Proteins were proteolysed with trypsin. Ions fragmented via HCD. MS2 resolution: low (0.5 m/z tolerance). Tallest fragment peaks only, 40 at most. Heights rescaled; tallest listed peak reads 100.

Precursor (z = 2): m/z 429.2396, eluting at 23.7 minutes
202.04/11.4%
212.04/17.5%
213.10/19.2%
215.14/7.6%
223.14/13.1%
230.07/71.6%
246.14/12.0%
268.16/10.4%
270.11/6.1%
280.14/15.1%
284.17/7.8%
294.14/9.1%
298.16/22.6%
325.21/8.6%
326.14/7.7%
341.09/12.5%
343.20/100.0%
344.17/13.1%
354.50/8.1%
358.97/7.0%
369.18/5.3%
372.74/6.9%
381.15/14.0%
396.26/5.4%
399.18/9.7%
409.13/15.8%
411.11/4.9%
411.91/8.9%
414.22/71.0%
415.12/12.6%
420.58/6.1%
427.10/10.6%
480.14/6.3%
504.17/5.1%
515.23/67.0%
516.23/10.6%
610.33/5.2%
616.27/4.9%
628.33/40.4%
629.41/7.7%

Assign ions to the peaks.
a2 at 202.04 | b2-H2O at 212.04 | b2-NH3 at 213.10 | b2 at 230.07 | y2 at 246.14 | y3-H2O or b3-H2O at 325.21 | y3 at 343.20 | y4-H2O at 396.26 | y4 at 414.22 | y4 iso1 at 415.12 | b4-NH3 at 427.10 | y5 at 515.23 | y5 iso1 at 516.23 | y6-H2O at 610.33 | y6 at 628.33 | y6 iso1 at 629.41

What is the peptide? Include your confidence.
1) DNLTAPVK 0.99